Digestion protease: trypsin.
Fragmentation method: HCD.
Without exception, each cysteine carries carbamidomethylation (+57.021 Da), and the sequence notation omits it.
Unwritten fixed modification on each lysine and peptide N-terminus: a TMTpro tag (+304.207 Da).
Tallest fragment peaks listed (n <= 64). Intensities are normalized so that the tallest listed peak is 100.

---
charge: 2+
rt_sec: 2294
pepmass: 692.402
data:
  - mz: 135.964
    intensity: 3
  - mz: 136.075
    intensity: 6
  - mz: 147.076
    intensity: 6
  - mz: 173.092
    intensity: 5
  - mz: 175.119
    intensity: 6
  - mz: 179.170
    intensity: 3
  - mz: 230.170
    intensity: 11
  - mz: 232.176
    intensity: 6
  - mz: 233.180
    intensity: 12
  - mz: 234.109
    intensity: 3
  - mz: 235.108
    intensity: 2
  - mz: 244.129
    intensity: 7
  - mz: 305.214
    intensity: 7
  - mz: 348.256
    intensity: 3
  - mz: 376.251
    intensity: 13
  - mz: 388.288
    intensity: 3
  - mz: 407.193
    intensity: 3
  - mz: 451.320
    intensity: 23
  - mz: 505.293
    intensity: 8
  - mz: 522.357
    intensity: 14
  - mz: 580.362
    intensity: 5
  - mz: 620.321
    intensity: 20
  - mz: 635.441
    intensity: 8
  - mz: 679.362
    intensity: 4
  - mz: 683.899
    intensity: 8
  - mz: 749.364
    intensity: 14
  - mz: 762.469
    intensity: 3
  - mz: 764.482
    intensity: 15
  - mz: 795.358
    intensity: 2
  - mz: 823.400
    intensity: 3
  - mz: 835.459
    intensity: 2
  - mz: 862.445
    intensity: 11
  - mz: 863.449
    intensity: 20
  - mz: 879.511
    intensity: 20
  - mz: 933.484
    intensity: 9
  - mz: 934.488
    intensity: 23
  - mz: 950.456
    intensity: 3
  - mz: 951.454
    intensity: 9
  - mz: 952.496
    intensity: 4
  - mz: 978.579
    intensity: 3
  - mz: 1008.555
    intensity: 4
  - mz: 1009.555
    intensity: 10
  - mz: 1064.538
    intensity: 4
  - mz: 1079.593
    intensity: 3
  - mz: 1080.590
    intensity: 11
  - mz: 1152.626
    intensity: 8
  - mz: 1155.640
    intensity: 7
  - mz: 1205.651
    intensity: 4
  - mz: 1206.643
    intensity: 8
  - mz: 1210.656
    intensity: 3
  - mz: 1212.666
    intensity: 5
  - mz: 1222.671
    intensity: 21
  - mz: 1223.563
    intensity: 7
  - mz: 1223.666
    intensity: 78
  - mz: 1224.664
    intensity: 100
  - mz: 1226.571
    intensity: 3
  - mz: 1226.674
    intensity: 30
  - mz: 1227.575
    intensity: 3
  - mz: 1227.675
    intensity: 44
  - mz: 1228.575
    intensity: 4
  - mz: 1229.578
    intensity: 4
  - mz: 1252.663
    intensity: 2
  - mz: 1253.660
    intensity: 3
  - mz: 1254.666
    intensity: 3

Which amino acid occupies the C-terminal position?
K (lysine).

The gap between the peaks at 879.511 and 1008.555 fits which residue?
A residue mass of 129.043, that of glutamate (E), matches the observed gap of 129.044.

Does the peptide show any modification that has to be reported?
None.

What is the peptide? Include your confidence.
AEDELAK
Estimated probability: 0.99
Close rivals: none found

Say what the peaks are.
305.21 = intact tag, 348.26 = a1, 376.25 = b1, 451.32 = y1, 505.29 = b2, 522.36 = y2, 620.32 = b3, 635.44 = y3, 749.36 = b4, 764.48 = y4, 862.45 = b5, 879.51 = y5, 933.48 = b6, 1008.56 = y6

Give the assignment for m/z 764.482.
m/z 764.482 is assigned as y4, that is, the last 4 residues (ELAK), charge 1+.